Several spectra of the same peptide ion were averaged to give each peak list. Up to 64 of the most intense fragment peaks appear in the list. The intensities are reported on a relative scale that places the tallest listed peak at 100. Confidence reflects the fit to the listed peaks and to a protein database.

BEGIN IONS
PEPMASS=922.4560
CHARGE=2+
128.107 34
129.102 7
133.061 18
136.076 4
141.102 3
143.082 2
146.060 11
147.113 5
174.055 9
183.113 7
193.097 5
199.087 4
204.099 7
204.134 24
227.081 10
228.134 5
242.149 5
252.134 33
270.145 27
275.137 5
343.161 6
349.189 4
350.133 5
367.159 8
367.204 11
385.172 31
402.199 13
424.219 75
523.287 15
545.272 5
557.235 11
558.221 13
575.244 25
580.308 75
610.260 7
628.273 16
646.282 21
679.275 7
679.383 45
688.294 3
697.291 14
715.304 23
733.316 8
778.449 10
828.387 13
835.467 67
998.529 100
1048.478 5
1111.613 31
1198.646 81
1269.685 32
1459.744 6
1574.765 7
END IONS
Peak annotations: 129.10 is y1-H2O+, 136.08 is immonium Y, 147.11 is y1+, 204.13 is y2+, 228.13 is b2+, 349.19 is y3-H2O+, 424.22 is y4+, 523.29 is y5+, 580.31 is y6+, 679.38 is y7+, 778.45 is y8+, 835.47 is y9+, 998.53 is y10+, 1111.61 is y11+, 1198.65 is y12+, 1269.69 is y13+
Best match: IND[Methylthio]WASIYGVVGVGYGK (prob. 0.99)
Molecular formula: C85H126N20O24S; Matched intensity: 57%; Protein's organism: Escherichia coli

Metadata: Biological source: Escherichia coli. Fragmented using HCD.